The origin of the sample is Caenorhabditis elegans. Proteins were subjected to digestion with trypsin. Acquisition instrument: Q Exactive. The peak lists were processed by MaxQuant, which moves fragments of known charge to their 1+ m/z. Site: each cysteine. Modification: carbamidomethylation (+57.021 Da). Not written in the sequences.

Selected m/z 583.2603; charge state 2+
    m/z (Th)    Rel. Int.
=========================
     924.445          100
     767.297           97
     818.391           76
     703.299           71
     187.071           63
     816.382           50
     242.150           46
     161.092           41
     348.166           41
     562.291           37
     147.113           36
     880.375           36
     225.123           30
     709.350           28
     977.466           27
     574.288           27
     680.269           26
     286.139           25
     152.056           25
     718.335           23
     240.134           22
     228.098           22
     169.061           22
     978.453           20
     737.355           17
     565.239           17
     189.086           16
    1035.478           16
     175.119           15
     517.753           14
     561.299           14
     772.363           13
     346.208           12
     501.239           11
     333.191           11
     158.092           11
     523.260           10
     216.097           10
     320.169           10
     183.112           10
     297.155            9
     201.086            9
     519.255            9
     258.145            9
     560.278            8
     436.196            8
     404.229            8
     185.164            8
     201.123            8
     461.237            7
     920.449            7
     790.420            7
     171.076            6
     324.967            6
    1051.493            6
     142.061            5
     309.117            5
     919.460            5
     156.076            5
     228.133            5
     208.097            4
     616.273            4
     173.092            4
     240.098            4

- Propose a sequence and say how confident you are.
  EGVLSDENM[Oxidation]R (confidence 99%)

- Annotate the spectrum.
  y1-NH3 158.092; b2-H2O 169.061; y1 175.119; b2 187.071; a3 258.145; b3 286.139; y3 436.196; y4-CH4SO 501.239; y4 565.239; y5 680.269; y6-CH4SO 703.299; y6 767.297; y7-CH4SO 816.382; y7 880.375